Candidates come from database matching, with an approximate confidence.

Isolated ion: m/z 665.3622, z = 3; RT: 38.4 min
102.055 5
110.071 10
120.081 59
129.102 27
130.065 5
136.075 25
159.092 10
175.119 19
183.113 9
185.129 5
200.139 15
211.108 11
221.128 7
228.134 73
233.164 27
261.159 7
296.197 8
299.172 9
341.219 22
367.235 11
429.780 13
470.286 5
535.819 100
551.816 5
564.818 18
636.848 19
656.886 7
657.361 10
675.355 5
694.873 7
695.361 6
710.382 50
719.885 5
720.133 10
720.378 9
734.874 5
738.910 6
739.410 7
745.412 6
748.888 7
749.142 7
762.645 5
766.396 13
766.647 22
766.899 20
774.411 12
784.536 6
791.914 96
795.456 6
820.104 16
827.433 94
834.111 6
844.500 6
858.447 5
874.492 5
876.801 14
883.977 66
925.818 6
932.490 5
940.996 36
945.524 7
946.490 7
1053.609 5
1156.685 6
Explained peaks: 120.081 [imm F], 136.075 [imm Y], 175.119 [y1], 185.129 [int LA], 200.139 [a2], 211.108 [b2-NH3], 228.134 [b2], 299.172 [int NLA], 341.219 [b3], 429.780 [y7++], 535.819 [y9++], 636.848 [y11++], 710.382 [y12++], 791.914 [y13++], 827.433 [y14++], 858.447 [b15-NH3++], 883.977 [y15++], 932.490 [y16-NH3++], 940.996 [y16++], 1053.609 [y9-NH3]
Match: INLAYFSDPDRIITISR
Conf.: 99%
Not ruled out: none
Modified residues: none
Mass error: +0.7 ppm
Bond coverage: 9 of 16
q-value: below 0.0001
Protein: histidine kinase (Amuc_0858, B2UQF6)
Protein positions: 15-31
Organism: Akkermansia muciniphila
Observed mass: 1993.065 Da

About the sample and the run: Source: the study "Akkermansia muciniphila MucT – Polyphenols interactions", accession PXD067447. Species sampled: Akkermansia muciniphila ATCC BAA-835. The sample: strain: MucT (ATCC BAA-835); material: cells; medium: basal medium; treatment: vehicle control; time: 21 h. Digestion enzyme: trypsin. MS2 spectra: HCD, acquired on Orbitrap Exploris 480.